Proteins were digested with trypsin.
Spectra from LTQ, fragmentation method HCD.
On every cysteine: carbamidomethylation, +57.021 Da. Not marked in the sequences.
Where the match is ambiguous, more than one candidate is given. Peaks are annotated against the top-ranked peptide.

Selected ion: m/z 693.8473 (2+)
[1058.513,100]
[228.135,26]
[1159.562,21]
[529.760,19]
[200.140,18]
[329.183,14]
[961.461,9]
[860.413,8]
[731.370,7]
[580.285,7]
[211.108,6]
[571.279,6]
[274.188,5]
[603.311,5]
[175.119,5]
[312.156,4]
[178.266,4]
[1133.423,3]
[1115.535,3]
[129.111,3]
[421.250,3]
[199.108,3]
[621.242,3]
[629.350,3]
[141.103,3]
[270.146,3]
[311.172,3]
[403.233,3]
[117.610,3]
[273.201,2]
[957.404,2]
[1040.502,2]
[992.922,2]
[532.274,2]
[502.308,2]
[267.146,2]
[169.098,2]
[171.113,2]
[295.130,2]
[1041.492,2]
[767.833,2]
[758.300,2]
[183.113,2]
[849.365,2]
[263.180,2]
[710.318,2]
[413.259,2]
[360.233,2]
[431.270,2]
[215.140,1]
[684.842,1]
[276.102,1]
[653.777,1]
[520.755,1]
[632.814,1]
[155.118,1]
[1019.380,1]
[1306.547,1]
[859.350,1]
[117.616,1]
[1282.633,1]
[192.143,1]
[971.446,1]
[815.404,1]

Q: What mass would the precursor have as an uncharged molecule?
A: That works out to 1385.680 Da: (m/z − 1.00728) × 2.

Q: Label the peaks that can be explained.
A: 175.119 -> y(1) +R, 274.188 -> y(2) +V, 403.233 -> y(3) +E, 532.274 -> y(4) +E, 603.311 -> y(5) +A, 731.370 -> y(6) +Q, 860.413 -> y(7) +E, 961.461 -> y(8) +T, 1058.513 -> y(9) +P, 529.760 -> y(9)(2+), 1159.562 -> y(10) +T, 580.285 -> y(10)(2+), 228.135 -> b(2) +NL, 329.183 -> b(3) +T, 1040.502 -> y(9)-H2O, 1041.492 -> y(9)-NH3, 520.755 -> y(9)-H2O(2+), 571.279 -> y(10)-H2O(2+), 211.108 -> b(2)-NH3, 311.172 -> b(3)-H2O, 312.156 -> b(3)-NH3, 200.140 -> a(2), 684.842 -> precursor-H2O(2+), 171.113 -> int(TP-CO), 199.108 -> int(TP), 215.140 -> int(LT)

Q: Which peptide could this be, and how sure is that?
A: NLTPTEQAEEVR [0.99]

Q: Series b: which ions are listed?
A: b2 and b3.

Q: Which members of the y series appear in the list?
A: y1, y2, y3, y4, y5, y6, y7, y8, y9 and y10.